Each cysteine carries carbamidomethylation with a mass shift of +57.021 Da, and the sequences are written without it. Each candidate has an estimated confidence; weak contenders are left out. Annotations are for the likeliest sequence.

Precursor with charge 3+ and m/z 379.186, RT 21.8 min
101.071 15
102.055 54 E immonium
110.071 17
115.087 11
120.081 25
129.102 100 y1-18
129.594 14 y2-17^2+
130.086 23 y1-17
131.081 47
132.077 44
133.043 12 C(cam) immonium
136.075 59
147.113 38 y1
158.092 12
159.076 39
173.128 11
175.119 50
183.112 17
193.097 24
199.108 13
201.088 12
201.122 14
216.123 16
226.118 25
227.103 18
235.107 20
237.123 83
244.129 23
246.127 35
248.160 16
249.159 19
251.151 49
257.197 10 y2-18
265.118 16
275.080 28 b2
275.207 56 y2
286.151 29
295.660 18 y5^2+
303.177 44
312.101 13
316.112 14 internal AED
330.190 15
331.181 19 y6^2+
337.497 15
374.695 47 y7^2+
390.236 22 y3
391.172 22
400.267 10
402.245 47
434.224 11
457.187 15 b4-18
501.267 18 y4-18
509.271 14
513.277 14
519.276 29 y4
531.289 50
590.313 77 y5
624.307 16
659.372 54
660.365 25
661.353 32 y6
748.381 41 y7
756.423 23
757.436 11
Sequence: NCLSAAEDKK 0.99
Monoisotopic mass: 1134.5339 Da
Matched intensity: 37%
Cleavages seen: 8 of 9
From protein: Core histone macro-H2A.2 (MACROH2A2, Q9P0M6)
Position in protein: 296-305
Order taken from the database: N1-C2

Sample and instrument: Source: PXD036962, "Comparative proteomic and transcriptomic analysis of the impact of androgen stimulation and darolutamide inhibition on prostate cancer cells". Taxonomy: Homo sapiens. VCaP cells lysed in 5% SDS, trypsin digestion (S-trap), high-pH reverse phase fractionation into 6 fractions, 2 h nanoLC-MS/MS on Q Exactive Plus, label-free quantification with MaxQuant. Recorded for this sample: strain: VCaP; material: prostate cancer cell line. The protein sample was treated with trypsin for digestion. The mass spectrometer used was Q Exactive Plus, with HCD as the fragmentation method.